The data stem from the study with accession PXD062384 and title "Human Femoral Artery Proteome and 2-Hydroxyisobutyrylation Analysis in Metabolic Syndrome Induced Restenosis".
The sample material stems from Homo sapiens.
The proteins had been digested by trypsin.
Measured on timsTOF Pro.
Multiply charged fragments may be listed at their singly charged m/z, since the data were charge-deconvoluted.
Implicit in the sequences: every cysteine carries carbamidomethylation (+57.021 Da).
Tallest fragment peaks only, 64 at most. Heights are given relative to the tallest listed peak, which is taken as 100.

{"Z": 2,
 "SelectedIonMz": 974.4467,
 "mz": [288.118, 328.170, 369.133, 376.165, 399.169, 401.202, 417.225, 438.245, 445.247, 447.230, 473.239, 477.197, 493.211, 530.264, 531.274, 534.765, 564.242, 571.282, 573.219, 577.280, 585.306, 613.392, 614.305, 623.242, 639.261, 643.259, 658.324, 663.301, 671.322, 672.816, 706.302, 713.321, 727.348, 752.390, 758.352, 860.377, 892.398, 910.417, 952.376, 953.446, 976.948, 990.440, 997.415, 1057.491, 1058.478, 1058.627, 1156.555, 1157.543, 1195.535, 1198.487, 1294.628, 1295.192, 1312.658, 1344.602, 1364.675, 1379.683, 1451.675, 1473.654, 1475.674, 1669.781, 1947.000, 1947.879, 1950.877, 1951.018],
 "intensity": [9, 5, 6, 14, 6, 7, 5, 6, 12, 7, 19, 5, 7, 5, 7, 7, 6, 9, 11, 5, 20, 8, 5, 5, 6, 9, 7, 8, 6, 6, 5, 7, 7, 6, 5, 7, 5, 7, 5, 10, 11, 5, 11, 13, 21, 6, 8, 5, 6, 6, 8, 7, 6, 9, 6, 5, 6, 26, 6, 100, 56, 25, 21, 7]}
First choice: FMPVEGMVFCSVECKK, probability 99%
Modified residues: only the fixed ones
Calculated monoisotopic mass: 1946.8763 Da
Mass error: +1.3 ppm
Explained intensity: 33%
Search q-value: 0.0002
Protein's organism: Homo sapiens
Order not shown by the fragments: F1-M2, G6-M7, S11-K16
Ions assigned: 910.417 is y7+, 1057.491 is y8+ +F, 1156.555 is y9+ +V, 1344.602 is y11+ +GM, 672.816 is y11++, 1473.654 is y12+ +E, 1669.781 is y14+ +PV, 376.165 is b3+ +FMP, 1198.487 is b10+, 892.398 is y7-H2O+, 1947.879 is prec+, 328.170 is int MPV